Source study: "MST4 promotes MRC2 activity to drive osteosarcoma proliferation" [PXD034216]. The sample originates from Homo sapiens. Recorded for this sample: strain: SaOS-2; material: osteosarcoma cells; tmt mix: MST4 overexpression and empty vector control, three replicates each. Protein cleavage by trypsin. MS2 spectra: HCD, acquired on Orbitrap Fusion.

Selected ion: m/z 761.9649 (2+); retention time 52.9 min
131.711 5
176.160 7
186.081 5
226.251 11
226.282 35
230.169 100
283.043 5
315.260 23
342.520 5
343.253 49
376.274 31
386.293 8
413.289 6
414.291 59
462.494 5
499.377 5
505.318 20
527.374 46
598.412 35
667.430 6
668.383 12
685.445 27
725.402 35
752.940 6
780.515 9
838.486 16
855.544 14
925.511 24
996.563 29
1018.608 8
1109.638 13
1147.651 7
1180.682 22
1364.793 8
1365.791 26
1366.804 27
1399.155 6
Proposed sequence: [TMT6plex]-LALASLGYEK[TMT6plex]
Reliability: near certain
Elemental formula: C65[13C]8H121N13[15N]2O19
Explained intensity: 79%
Cleavages seen: 9 of 9
Taxon: Homo sapiens
Neutral mass: 1521.915 Da
Labelled peaks:
131.711 5 n/a
176.160 7 n/a
186.081 5 n/a
226.251 11 n/a
226.282 35 n/a
230.169 100 intact tag
283.043 5 n/a
315.260 23 a1
342.520 5 n/a
343.253 49 b1
376.274 31 y1
386.293 8 a2
413.289 6 n/a
414.291 59 b2
462.494 5 n/a
499.377 5 a3
505.318 20 y2
527.374 46 b3
598.412 35 b4
667.430 6 b5-H2O
668.383 12 y3
685.445 27 b5
725.402 35 y4
752.940 6 n/a
780.515 9 b6-H2O
838.486 16 y5
855.544 14 b7
925.511 24 y6
996.563 29 y7
1018.608 8 b8
1109.638 13 y8
1147.651 7 b9
1180.682 22 y9
1364.793 8 n/a
1365.791 26 n/a
1366.804 27 n/a
1399.155 6 n/a